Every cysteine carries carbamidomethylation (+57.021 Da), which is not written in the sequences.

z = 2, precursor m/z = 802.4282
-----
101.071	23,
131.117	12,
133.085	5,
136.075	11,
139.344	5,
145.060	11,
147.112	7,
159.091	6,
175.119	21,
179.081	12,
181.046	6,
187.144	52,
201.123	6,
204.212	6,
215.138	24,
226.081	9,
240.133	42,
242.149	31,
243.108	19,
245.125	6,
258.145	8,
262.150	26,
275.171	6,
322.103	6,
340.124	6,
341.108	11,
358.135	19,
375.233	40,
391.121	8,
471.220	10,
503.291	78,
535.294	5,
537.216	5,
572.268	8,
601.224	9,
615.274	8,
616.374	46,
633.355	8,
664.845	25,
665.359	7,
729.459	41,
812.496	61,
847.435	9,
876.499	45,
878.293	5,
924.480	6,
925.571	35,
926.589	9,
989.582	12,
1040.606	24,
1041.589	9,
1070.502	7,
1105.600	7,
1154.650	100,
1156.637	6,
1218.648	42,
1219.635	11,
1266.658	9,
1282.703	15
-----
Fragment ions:
- Q immonium, 101.071
- b1, 145.060
- y1, 175.119
- LS internal, 201.123
- b2-H2O, 240.133
- IQ internal, 242.149
- QN internal, 243.108
- y2-NH3, 245.125
- b2, 258.145
- y2, 262.150
- QND internal, 358.135
- y3, 375.233
- IQND internal, 471.220
- y4, 503.291
- b5, 615.274
- y5, 616.374
- y11-H2O^2, 664.845
- y6, 729.459
- y7-CH4SO, 812.496
- y7, 876.499
- b8-CH4SO, 924.480
- y8, 989.582
- y9-CH4SO, 1040.606
- y10-CH4SO, 1154.650
- y10, 1218.648
- y11-CH4SO, 1282.703
Interpretation: (carb)-TIQNDIM(ox)LLQLSR [90%]
Mods: carbamylation on the N-terminus and oxidation on M7; Precursor error: +1.2 ppm; Intensity explained: 69%; Backbone bonds with an ion: 11 of 12; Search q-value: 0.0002; Order taken from the database: N4-D5

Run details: Sample species: Homo sapiens. Lysates competed with 20 µM compound or DMSO, enriched on UNC0965 streptavidin beads, eluted, reduced, alkylated, precipitated, trypsin digested, SPE desalted; nano-UPLC EASY-spray C18, 60 min gradient, Q Exactive DDA top15 HCD, label-free quantification. The sample: strain: peripheral blood mononuclear cells; material: whole cell lysate; extract: affinity pull-down on immobilised UNC0965 (biotinylated UNC0638). Digestion was done with trypsin. Source instrument: Q Exactive. These are deconvoluted peaks, so an ion of higher charge, the precursor included, can appear at its 1+ m/z.